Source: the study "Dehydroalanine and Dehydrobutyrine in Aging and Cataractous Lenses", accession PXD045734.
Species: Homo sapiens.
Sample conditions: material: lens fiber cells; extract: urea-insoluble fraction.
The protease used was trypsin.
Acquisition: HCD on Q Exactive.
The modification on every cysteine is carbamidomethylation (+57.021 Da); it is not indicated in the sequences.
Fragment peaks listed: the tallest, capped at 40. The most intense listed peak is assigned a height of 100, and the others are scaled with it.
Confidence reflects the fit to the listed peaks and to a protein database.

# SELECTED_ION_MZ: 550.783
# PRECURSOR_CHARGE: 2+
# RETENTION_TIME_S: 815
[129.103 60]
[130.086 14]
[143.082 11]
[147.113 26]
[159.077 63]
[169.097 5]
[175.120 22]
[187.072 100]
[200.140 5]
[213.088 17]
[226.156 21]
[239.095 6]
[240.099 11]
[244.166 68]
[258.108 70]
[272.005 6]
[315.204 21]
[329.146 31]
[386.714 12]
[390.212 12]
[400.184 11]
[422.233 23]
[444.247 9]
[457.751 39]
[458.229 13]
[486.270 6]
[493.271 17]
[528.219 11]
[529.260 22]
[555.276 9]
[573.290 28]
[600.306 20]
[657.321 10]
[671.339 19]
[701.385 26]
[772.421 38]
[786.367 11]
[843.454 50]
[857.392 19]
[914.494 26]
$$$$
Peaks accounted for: y1 147.11, y2 244.17, y3 315.20, y4 444.25, y5 573.29, y6 701.39, y7 772.42, y7 2+ 386.71, y8 843.45, y8 2+ 422.23, y9 914.49, y9 2+ 457.75, y10 2+ 493.27, b2 187.07, b3 258.11, b4 329.15, b5 400.18, b7 657.32, b8 786.37, b9 857.39, y1-H2O 129.10, y1-NH3 130.09, y2-H2O 226.16, y5-H2O 555.28, b3-H2O 240.10, a2 159.08, internal-AA 143.08, internal-AP 169.10, internal-AK 200.14
Interpretation: DAAAAKEEAPK
Match confidence: confident, 99%
Molecular formula: C46H77N13O18; Explained intensity: 85%; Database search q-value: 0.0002; Species: Homo sapiens; Observed mass: 1099.551 Da